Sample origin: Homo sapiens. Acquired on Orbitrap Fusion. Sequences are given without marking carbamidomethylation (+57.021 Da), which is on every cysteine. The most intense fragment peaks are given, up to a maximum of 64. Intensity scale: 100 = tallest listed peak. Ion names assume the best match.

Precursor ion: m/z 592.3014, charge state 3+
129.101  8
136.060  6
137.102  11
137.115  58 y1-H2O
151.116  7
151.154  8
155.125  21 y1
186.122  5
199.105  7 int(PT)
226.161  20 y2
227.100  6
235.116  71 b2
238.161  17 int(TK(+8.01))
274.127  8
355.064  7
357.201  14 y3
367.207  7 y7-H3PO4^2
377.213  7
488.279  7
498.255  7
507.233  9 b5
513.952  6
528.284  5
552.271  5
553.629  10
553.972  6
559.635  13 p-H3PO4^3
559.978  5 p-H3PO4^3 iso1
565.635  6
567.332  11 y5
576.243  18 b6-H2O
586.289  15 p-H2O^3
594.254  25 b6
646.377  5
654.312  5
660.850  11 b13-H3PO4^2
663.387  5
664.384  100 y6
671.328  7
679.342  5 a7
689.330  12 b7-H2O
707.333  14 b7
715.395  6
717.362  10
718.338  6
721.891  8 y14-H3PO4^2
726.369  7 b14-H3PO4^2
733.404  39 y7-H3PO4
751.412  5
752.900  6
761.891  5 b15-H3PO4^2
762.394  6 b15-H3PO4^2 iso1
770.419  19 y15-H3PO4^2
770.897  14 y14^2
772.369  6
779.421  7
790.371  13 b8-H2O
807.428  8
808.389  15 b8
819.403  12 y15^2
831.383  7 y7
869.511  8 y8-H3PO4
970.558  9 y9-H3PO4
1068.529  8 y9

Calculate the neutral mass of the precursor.
Result 1773.882 Da; calc: (m/z − 1.00728) × 3.

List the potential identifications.
HPTGNSITK(+8.01)S(+79.97)PPLMAK(+8.01)
Assignment confidence: firm
Next best: n/a

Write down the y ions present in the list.
y1, y2, y3, y5, y6, y7, y9, y14 and y15.

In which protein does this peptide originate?
DENN domain-containing protein 4C (DENND4C, Q5VZ89), residues 732 to 747.